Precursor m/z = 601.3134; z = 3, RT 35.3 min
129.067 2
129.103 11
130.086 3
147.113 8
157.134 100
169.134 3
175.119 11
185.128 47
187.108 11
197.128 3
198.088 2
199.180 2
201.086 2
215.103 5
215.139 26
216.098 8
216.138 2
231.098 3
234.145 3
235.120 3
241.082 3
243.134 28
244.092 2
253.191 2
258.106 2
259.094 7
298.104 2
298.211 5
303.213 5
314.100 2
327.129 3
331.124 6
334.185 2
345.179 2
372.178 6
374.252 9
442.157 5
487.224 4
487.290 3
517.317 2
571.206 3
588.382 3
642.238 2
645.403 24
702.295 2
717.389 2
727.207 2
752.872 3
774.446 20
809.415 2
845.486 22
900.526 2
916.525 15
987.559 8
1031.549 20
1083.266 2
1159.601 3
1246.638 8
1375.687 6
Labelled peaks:
147.11: y1 +K
303.21: y2 +R
374.25: y3 +A
588.38: y5 +TL
645.40: y6 +G
774.45: y7 +E
845.49: y8 +A
916.53: y9 +A
1031.55: y10 +D
1159.60: y11 +Q
1246.64: y12 +S
1375.69: y13 +E
752.87: y14^2+ +E
809.42: y15^2+ +I
185.13: b2 +AI
298.21: b3 +I
129.10: y1-H2O
130.09: y1-NH3
157.13: a2
197.13: internal TL-H2O
198.09: internal SQ-H2O
201.09: internal AE
215.14: internal TL
216.10: internal SQ
231.10: internal EE-CO
241.08: internal EE-H2O
243.13: internal IE
244.09: internal QD
258.11: internal DAA
259.09: internal EE
331.12: internal SQD
372.18: internal IEE
Leading candidate: AIIEESQDAAEGTLARK - high
Error: -1.9 ppm | Cleavages seen: 14 of 16

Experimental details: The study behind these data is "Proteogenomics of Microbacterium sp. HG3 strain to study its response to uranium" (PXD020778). Sample species: Microbacterium sp. Sample conditions: strain: HG3. Proteins were proteolysed with trypsin. The data come from Q Exactive HF.